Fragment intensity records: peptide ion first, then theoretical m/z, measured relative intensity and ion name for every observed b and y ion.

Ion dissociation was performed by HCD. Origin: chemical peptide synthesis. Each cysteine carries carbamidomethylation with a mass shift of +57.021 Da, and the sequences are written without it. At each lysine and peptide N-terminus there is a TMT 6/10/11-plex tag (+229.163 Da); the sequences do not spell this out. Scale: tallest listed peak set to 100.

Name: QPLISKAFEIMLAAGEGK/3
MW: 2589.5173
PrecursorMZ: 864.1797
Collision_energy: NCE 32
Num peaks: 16
358.229 86 b1
376.276 14 y1
433.297 29 y2
598.892 14 b7^2
619.361 57 y4
690.398 43 y5
736.948 71 b9^2
761.435 57 y6
793.490 71 b10^2
859.010 71 b11^2
874.520 43 y7
915.552 43 b12^2
951.070 71 b13^2
986.589 29 b14^2
1005.560 14 y8
1117.155 100 y17^2

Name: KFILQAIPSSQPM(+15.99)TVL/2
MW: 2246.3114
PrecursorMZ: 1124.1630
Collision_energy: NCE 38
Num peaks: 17
231.170 3 y2
332.218 1 y3
479.253 3 y4
576.306 38 y5
587.428 46 b1
728.968 3 b9^2
734.497 35 b2
836.514 3 b11^2
847.581 41 b3
960.665 35 b4
975.482 1 y9
1088.723 70 b5
1159.760 100 b6
1272.844 63 b7
1456.929 1 b9
1543.961 1 b10
1672.020 1 b11

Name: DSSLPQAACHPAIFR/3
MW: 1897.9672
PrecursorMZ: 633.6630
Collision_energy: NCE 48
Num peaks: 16
175.119 29 y1
322.187 8 y2
345.197 19 b1
432.229 25 b2
435.271 6 y3
506.309 7 y4
519.261 100 b3
603.361 52 y5
632.345 94 b4
729.398 3 b5
740.420 7 y6
857.457 8 b6
900.451 4 y7
928.494 3 b7
971.488 4 y8
1042.525 4 y9

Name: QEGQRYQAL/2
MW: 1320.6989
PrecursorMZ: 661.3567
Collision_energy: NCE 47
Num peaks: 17
132.102 35 y1
203.139 11 y2
331.198 2 y3
358.229 100 b1
414.730 30 b5^2
487.271 74 b2
494.261 1 y4
496.262 3 b6^2
544.293 51 b3
560.291 4 b7^2
650.362 6 y5
672.351 38 b4
778.421 2 y6
828.453 1 b5
835.442 23 y7
964.485 9 y8
991.516 2 b6

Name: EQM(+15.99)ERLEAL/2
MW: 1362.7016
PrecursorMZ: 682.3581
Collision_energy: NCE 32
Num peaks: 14
132.102 15 y1
203.139 26 y2
332.182 5 y3
359.213 58 b1
460.229 35 b5^2
487.271 26 b2
516.771 15 b6^2
581.292 100 b7^2
616.811 46 b8^2
634.307 15 b3
730.409 15 y6
763.349 15 b4
877.445 5 y7
1005.503 14 y8

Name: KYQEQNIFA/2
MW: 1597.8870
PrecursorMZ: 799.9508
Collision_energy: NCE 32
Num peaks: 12
237.123 5 y2
504.300 10 b4^2
568.329 28 b5^2
587.428 3 b1
625.351 100 b6^2
681.893 24 b7^2
750.491 1 b2
755.427 5 b8^2
878.550 1 b3
1007.593 2 b4
1135.651 1 b5
1249.694 3 b6

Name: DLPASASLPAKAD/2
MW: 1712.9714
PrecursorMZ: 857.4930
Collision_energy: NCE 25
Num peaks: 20
345.197 53 b1
458.281 100 b2
555.334 5 b3
562.340 9 y3
626.371 14 b4
628.856 5 y11^2
685.398 6 y12^2
713.403 8 b5
730.430 73 y5
755.456 31 b11^2
784.440 16 b6
790.974 52 b12^2
843.514 10 y6
871.472 18 b7
930.546 23 y7
984.556 31 b8
1001.583 11 y8
1088.615 8 y9
1256.705 56 y11
1369.789 15 y12

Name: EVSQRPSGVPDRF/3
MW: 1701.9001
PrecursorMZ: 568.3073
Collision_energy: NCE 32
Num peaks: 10
166.086 15 y1
267.637 4 y4^2
322.187 100 y2
359.213 46 b1
415.240 73 b5^2
437.725 8 y8^2
458.281 50 b2
534.267 38 y4
535.793 50 b8^2
545.313 42 b3

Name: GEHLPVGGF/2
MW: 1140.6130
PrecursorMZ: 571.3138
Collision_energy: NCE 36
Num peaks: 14
166.086 7 y1
223.108 3 y2
280.129 3 y3
287.192 2 b1
333.692 22 b4^2
379.198 3 y4
382.219 10 b5^2
416.234 20 b2
431.753 2 b6^2
460.264 1 b7^2
476.250 15 y5
553.293 100 b3
589.334 1 y6
666.377 62 b4

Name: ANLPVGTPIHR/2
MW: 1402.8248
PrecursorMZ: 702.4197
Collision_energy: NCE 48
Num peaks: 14
175.119 56 y1
301.207 56 b1
312.178 13 y2
415.250 100 b2
425.262 3 y3
522.315 19 y4
528.334 57 b3
625.387 5 b4
680.384 6 y6
724.456 7 b5
779.452 3 y7
781.477 11 b6
876.505 16 y8
882.525 6 b7

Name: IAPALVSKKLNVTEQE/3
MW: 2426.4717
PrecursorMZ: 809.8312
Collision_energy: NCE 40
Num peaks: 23
148.060 5 y1
276.119 8 y2
343.254 100 b1
405.162 1 y3
414.291 88 b2
506.209 2 y4
511.344 3 b3
582.381 21 b4
619.915 6 b8^2
695.465 19 b5
794.534 10 b6
798.544 6 b9^2
817.480 2 y10^2
855.086 3 b10^2
867.014 2 y11^2
881.566 3 b7
912.108 11 b11^2
961.642 2 b12^2
1007.601 8 y14^2
1012.166 2 b13^2
1043.120 5 y15^2
1076.687 1 b14^2
1189.663 3 y8

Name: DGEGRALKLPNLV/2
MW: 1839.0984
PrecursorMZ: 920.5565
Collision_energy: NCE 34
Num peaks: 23
118.086 2 y1
231.170 7 y2
345.197 34 b1
402.219 6 b2
442.266 15 y4
531.261 13 b3
555.350 4 y5
588.283 2 b4
643.385 57 b8^2
655.430 24 y10^2
699.927 45 b9^2
744.384 10 b5
748.462 100 y12^2
805.475 64 b11^2
815.421 3 b6
862.017 24 b12^2
928.505 7 b7
1025.692 2 y7
1096.729 3 y8
1285.763 5 b8
1309.852 5 y10
1398.847 5 b9
1495.900 8 b10